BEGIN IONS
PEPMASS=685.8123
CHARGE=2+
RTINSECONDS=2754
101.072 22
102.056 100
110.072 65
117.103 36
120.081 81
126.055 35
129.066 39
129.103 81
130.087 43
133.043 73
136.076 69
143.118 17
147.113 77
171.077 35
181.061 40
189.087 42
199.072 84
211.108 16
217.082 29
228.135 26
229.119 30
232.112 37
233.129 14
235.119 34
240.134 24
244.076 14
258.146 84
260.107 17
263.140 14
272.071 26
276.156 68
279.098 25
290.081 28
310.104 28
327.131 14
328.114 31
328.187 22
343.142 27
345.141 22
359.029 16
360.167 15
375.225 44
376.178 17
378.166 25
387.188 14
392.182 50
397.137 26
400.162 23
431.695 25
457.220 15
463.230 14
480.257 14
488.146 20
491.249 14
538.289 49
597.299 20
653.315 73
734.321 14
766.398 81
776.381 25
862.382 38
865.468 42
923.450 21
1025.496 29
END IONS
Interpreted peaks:
| m/z | ion |
|---|---|
| 147.113 | y1 |
| 276.156 | y2 |
| 375.225 | y3 |
| 538.289 | y4 |
| 653.315 | y5 |
| 766.398 | y6 |
| 865.468 | y7 |
| 1025.496 | y8 |
| 217.082 | b2 |
| 129.103 | y1-H2O |
| 130.087 | y1-NH3 |
| 258.146 | y2-H2O |
| 199.072 | b2-H2O |
| 328.114 | b3-H2O |
| 488.146 | b4-H2O |
| 102.056 | a1 |
| 189.087 | a2 |
| 229.119 | internal-ID |
| 232.112 | internal-C[Carbamidomethyl]V-CO |
| 260.107 | internal-C[Carbamidomethyl]V |
| 263.140 | internal-YV |
| 272.071 | internal-EC[Carbamidomethyl]-H2O |
| 279.098 | internal-DY |
| 290.081 | internal-EC[Carbamidomethyl] |
| 328.187 | internal-VID |
| 378.166 | internal-DYV |
| 392.182 | internal-IDY |
| 491.249 | internal-VIDY |
| 133.043 | imm C(cam) |
| 136.076 | imm Y |
Putative peptide: ESEC[Carbamidomethyl]VIDYVEK
ID confidence: 99%
Calculated monoisotopic mass: 1369.6071 Da
Explained intensity: 61%
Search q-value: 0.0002
From protein: 10-formyltetrahydrofolate dehydrogenase (ALDH1L1, H9H007)
Position in protein: 413-423
Observed mass: 1369.610 Da

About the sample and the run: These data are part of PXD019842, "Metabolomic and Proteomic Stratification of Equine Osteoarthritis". Organism: Equus caballus. The proteins underwent trypsin digestion. MS instrument: Q Exactive.